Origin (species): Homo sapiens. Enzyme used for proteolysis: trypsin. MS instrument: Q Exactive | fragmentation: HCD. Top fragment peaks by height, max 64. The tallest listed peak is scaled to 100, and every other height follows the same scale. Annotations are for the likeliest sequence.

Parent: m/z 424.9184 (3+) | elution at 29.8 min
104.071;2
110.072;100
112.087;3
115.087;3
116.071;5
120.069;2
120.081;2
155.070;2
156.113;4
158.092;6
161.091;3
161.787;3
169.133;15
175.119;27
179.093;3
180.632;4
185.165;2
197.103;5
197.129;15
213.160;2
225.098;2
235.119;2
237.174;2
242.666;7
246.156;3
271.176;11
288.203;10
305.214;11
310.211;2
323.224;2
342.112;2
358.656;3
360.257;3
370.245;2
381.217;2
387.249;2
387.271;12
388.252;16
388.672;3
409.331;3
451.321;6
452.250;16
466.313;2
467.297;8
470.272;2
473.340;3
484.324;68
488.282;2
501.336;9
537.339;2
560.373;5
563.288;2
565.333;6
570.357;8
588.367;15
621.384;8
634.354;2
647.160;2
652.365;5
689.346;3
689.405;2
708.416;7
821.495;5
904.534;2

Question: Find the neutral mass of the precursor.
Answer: Applying (m/z − 1.00728) × 3 yields 1271.733 Da.

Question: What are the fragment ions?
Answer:
mz,ion
175.119,y1
288.203,y2
387.271,y3
484.324,y4
242.666,y4^2+
621.384,y5
708.416,y6
821.495,y7
452.250,b1
565.333,b2
652.365,b3
158.092,y1-17
271.176,y2-17
370.245,y3-17
466.313,y4-18
467.297,y4-17
501.336,b2-64
588.367,b3-64
634.354,b3-18
537.339,a2
169.133,internal PV-28
185.165,internal VI-28
197.103,internal SH-28
197.129,internal PV
213.160,internal VI
225.098,internal SH
235.119,internal HP
310.211,internal PVI
110.072,Imm-H
112.087,Imm-R-17
305.214,whole tag

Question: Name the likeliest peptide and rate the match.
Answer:
* (tmtpro)-M(ox)LSHPVIR (very strong)